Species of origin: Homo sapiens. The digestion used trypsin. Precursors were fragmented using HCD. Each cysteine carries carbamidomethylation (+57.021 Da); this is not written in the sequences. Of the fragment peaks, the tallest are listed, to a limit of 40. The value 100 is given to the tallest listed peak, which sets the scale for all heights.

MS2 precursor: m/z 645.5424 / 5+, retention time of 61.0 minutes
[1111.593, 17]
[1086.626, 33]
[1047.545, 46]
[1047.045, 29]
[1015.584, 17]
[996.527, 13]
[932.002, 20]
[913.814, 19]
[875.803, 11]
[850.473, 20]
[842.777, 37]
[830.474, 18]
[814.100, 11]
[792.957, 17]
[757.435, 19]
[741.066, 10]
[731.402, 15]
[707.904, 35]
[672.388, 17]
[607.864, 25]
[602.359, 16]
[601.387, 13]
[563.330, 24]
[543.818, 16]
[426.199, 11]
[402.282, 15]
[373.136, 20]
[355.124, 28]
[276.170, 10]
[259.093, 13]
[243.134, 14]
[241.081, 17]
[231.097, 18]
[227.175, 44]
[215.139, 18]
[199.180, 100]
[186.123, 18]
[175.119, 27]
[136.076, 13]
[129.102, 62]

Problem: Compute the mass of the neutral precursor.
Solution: A neutral mass of 3222.676 Da follows from (m/z − 1.00728) × 5.

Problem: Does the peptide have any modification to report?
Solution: No.

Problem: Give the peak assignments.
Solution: y1 +R = 175.119; y3 +VK = 402.282; y5 +AE = 602.359; y6 +E = 731.402; y7 +V = 830.474; y9 +GK = 1015.584; y10 +A = 1086.626; y10^2+ = 543.818; y11^2+ +K = 607.864; y12^2+ +E = 672.388; y13^2+ +A = 707.904; y14^2+ +V = 757.435; y15^2+ +A = 792.957; y16^2+ +D = 850.473; y17^2+ +Y = 932.002; y18^2+ +E = 996.527; y19^2+ +T = 1047.045; y20^3+ +K = 741.066; y23^3+ +SAF = 842.777; y24^3+ +V = 875.803; y25^3+ +N = 913.814; b2 +LL = 227.175; a2 = 199.180; int. GK = 186.123; int. LE-28 = 215.139; int. TE = 231.097; int. EE-18 = 241.081; int. LE = 243.134; int. EE = 259.093; int. FK = 276.170; int. EEN-18 = 355.124; int. EEN = 373.136; immonium Y = 136.076; y19^2+ iso1 = 1047.545

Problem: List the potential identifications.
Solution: LLEENVSAFKTEYDAVAEKAGKVEAEVKR
Match confidence: 0.99